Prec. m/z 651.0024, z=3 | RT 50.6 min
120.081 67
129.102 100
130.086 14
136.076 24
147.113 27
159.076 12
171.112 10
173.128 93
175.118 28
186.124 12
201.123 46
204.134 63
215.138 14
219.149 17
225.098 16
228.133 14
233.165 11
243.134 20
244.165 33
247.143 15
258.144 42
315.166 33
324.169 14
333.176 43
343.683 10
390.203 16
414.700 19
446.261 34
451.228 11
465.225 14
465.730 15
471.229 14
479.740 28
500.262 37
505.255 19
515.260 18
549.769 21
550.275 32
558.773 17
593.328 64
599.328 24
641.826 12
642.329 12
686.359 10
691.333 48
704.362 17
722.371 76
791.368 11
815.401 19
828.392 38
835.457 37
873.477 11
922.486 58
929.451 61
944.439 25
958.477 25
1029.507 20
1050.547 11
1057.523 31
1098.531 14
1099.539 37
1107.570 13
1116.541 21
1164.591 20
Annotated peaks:
120.081 imm F
129.102 y1-H2O
130.086 y1-NH3
147.113 y1
159.076 internal TG
173.128 internal SL-CO
186.124 y2-H2O
201.123 internal SL
204.134 y2
215.138 internal LE-CO
225.098 internal SH
243.134 internal LE
315.166 y3-H2O
324.169 internal SHV
333.176 y3
343.683 b6 2+
390.203 internal LEF
446.261 y4
451.228 b9 2+
471.229 b10-NH3 2+
479.740 b10 2+
500.262 b4
515.260 b11 2+
549.769 b12-H2O 2+
558.773 b12 2+
593.328 y5
599.328 b5
686.359 b6
704.362 y6-H2O
722.371 y6
835.457 y7
922.486 y8
958.477 b10
1029.507 b11
1050.547 y10
1098.531 b12-H2O
1107.570 y11
1116.541 b12
1164.591 y12
Suggested sequence: KFSHVSTGGGASLEFLEGK
Probability: 0.99
Modified residues: none; Precursor mass error: +0.3 ppm; Share of listed intensity explained: 67%; Backbone bonds with an ion: 15 of 18; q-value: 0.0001; Organism: Fervidobacterium pennivorans; Residues the ladder does not order: K1-H4

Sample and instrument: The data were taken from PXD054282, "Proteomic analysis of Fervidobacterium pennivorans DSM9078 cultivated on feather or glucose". The sample was obtained from Fervidobacterium pennivorans DSM 9078. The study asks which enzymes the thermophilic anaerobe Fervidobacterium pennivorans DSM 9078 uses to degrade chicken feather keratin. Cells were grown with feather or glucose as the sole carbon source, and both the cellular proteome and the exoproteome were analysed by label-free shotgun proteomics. Enzymatic digestion was performed using trypsin. These spectra were measured on Orbitrap Exploris 480.